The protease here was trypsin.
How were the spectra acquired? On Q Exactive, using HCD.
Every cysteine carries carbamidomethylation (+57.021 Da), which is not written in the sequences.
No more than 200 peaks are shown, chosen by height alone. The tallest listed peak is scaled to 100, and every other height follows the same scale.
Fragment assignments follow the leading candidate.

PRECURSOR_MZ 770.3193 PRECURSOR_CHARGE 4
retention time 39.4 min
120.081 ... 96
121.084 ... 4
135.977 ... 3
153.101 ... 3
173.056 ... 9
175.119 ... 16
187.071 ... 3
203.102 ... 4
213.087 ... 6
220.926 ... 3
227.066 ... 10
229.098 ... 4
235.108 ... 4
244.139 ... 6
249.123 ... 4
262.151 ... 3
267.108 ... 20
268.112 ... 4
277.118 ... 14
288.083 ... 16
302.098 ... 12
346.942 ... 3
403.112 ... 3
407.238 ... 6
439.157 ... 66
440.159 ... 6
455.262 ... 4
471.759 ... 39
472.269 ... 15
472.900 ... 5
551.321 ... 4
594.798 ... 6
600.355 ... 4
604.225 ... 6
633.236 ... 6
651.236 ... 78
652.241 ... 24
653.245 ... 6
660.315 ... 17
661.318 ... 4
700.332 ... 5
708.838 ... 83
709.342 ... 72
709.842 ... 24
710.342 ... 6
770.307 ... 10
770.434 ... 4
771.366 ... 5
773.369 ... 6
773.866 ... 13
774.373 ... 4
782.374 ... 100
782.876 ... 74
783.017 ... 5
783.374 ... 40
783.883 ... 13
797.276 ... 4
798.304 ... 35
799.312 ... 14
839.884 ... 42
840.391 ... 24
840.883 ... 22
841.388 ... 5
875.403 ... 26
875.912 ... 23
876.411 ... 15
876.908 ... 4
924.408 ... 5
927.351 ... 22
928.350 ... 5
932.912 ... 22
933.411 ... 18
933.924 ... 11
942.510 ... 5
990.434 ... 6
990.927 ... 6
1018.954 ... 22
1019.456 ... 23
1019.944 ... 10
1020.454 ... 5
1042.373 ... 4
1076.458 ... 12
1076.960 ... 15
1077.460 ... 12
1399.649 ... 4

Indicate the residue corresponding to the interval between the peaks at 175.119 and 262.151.
That is a gap of 87.032, so it matches serine (S) (residue mass 87.032).

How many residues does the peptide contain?
Length: 27 residues.

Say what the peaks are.
782.374 (y13++); 120.081 (imm F); 708.838 (y12++); 651.236 (b6); 782.876 (y13++ M+1); 709.342 (y12++ M+1); 439.157 (b4); 839.884 (y14++); 783.374 (y13++ M+2); 471.759 (y8++); 798.304 (b7); 875.403 (y15++); 652.241 (b6 M+1); 840.391 (y14++ M+1); 709.842 (y12++ M+2); 875.912 (y15++ M+1); 1019.456 (y18++ M+1); 932.912 (y16++); 1018.954 (y18++); 927.351 (b8); 267.108 (b2); 933.411 (y16++ M+1); 660.315 (y11++); 175.119 (y1); 288.083 (internal-DGD); 876.411 (y15++ M+2); 1076.960 (y19++ M+1); 799.312 (b7 M+1); 277.118 (internal-FE); 773.866 (y13-NH3++); 783.883 (y13++ M+3); 1076.458 (y19++); 1077.460 (y19++ M+2); 302.098 (internal-EGD); 770.307 (a7); 173.056 (internal-GD); 440.159 (b4 M+1); 710.342 (y12++ M+3); 653.245 (b6 M+2); 773.369 (y13-H2O++); 213.087 (internal-DP); 594.798 (y10++); 407.238 (y7++); 604.225 (internal-PDFED); 990.927 (y17++ M+1); 990.434 (y17++); 244.139 (y2-H2O); 942.510 (y8); 924.408 (y16-NH3++); 700.332 (y12-NH3++); 928.350 (b8 M+1); 472.900 (y12+++); 121.084 (imm F M+1); 249.123 (internal-FE-CO); 1042.373 (b9); 229.098 (internal-PM); 774.373 (y13-NH3++ M+1); 268.112 (b2 M+1); 1399.649 (y12-NH3); 455.262 (y4-NH3); 876.908 (y15++ M+3); 403.112 (internal-DGDD); 187.071 (internal-EG); 262.151 (y2)

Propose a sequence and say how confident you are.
{"HEGDPDFEDGDDADFPMMDEGRQPLSR": "99%"}

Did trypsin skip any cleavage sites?
n = 1; after R22.

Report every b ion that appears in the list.
b2, b4, b6, b7, b8 and b9.

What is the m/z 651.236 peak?
The ion b6 accounts for m/z 651.236: the first 6 residues (HEGDPD), charge 1+.